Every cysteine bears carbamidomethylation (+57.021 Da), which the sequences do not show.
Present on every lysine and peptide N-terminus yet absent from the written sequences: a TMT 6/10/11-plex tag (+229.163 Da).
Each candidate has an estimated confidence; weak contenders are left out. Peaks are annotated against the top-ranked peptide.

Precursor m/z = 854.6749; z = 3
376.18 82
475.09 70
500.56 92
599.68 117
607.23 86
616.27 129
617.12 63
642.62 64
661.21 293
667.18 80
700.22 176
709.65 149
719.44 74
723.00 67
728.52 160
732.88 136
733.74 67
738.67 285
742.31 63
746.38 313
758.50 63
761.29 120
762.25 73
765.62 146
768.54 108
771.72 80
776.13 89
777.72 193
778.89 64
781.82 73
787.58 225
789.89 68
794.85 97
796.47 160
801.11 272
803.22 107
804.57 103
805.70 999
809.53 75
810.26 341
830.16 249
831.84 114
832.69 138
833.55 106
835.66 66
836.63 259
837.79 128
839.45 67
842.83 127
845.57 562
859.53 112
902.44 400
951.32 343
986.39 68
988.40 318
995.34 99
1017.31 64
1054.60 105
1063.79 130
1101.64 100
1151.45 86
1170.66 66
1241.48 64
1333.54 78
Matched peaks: y4+ at 475.09, y8++ at 500.56, y10-H3PO4++ at 599.68, y5+ at 661.21, b11-H3PO4++ at 732.88, y12-H3PO4++ at 738.67, b5+ at 746.38, y6+ at 776.13, b11++ at 781.82, y12++ at 787.58, y13-H3PO4++ at 803.22, b18+++ at 810.26, b6+ at 859.53, b14-H3PO4++ at 902.44, b14++ at 951.32, b7+ at 988.40, b15-H3PO4++ at 995.34, b16-H3PO4++ at 1063.79, b8+ at 1151.45
What it could be: {"CVGAELEYDS(+79.97)EHSDWHGFD": "probable, 95%"}
Modified residues: phosphorylation on S10; Calculated mass: 2561.0045 Da; Protein: Adipose-secreted signaling protein (ADISSP, Q9GZN8); Organism: Homo sapiens; Precursor neutral mass: 2561.003 Da; Order not fixed by the main ion series: C1-E5, D9-E11, H12-S13, H16-F18

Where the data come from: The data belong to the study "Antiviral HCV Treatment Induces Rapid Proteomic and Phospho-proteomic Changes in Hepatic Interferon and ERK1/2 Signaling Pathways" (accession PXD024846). The material is from Homo sapiens. Sample details: material: liver biopsy; clinical group: chronic hepatitis C virus infection; treatment: before and after direct-acting antiviral therapy mixed in TMT plex. Acquisition was done on Orbitrap Fusion. Low-resolution MS/MS; allow 0.5 m/z on fragment masses.